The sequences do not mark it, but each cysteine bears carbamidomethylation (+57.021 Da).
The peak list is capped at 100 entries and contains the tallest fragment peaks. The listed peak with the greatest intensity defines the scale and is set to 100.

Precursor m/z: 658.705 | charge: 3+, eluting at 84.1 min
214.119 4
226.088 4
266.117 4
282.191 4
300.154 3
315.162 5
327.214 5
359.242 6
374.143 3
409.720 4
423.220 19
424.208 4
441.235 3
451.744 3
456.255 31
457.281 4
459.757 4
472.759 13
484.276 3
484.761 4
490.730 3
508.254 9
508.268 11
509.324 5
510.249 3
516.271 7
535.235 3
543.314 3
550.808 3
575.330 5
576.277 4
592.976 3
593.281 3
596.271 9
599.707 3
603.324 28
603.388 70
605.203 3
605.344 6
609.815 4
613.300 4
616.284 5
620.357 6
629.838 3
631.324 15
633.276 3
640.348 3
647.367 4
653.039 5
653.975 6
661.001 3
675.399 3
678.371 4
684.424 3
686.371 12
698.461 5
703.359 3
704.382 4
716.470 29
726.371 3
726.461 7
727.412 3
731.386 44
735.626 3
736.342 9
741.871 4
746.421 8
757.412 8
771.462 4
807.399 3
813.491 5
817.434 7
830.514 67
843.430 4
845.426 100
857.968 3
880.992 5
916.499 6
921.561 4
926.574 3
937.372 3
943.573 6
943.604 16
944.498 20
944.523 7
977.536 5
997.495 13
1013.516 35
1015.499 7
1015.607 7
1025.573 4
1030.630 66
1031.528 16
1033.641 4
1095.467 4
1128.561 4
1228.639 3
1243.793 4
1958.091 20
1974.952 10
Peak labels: 214.119 = NV internal; 300.154 = GIE internal; 327.214 = b3; 423.220 = b7²⁺; 456.255 = b4; 457.281 = LPVF internal; 472.759 = b8²⁺; 516.271 = b9²⁺; 575.330 = a5; 603.324 = b5; 603.388 = y5; 629.838 = b11²⁺; 653.039 = precursor-NH3³⁺; 686.371 = b12²⁺; 716.470 = y6; 731.386 = b6; 813.491 = y7-NH3; 817.434 = a7; 830.514 = y7; 845.426 = b7; 857.968 = b15²⁺; 880.992 = y15²⁺; 916.499 = a8; 926.574 = y8-NH3; 943.604 = y8; 944.498 = b8; 1013.516 = b9-H2O; 1030.630 = y9; 1031.528 = b9
Leading candidate: RGIEFQNVSLNLPVFLK
Probability: 90%
Monoisotopic mass: 1973.1098 Da | Residues the ladder does not order: R1-G2, P13-F15, L16-K17

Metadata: Biological source: Adineta vaga. Experimental condition: material: whole animal soluble protein extract. Proteins were proteolysed with trypsin. Instrument = timsTOF Pro.